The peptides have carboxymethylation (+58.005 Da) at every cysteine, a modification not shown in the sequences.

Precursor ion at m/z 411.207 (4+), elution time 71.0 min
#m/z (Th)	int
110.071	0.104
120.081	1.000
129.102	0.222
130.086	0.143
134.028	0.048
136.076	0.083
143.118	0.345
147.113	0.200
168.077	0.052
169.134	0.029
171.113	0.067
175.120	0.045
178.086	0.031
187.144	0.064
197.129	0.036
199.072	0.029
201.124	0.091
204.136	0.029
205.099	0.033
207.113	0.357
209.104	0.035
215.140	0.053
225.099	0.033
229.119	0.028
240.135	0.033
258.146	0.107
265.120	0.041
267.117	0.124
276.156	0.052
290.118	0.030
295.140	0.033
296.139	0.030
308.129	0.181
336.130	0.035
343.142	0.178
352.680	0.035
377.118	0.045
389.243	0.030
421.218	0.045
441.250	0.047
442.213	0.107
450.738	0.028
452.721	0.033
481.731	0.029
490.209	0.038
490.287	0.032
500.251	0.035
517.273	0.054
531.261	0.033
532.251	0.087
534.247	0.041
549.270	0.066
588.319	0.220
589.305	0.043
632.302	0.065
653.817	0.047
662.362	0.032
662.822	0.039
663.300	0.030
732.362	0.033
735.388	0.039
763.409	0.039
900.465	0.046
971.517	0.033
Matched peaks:
ion	m/z
y1 +K	147.113
y2 +C	308.129
y3 +I	421.218
y4 +Q	549.270
y5 +I	662.362
y6 +T	763.409
y7 +H	900.465
y7++	450.738
y8 +A	971.517
y11++ +ESH	662.822
y11+++	442.213
b2 +FG	205.099
b5 +LES	534.247
y1-H2O	129.102
y1-NH3	130.086
y2-H2O	290.118
y4-H2O	531.261
y4-NH3	532.251
y10-H2O++	589.305
y11-H2O++	653.817
b9-H2O++	481.731
GL-CO internal	143.118
GL internal	171.113
TI-CO internal	187.144
TI-H2O internal	197.129
HA internal	209.104
TI internal	215.140
SH internal	225.099
SHA internal	296.139
Imm-H	110.071
Imm-F	120.081
Top hit: FGLESHAHTIQICK, high
Elemental formula: C72H112N20O22S; Calculated monoisotopic mass: 1640.7981 Da; Bonds covered: 11 of 13; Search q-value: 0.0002; Observed mass: 1640.799 Da; Residues the ladder does not order: F1-G2, E4-S5

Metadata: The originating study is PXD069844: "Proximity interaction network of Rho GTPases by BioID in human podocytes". Organism: Homo sapiens. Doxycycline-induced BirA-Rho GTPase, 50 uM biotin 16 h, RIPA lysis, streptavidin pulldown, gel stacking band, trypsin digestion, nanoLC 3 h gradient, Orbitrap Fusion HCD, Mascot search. Conditions of this sample: material: immortalized podocytes, streptavidin pulldown; treatment: BioID bait Rac1; genotype: wild type. The digestion used trypsin. The data come from Orbitrap Fusion.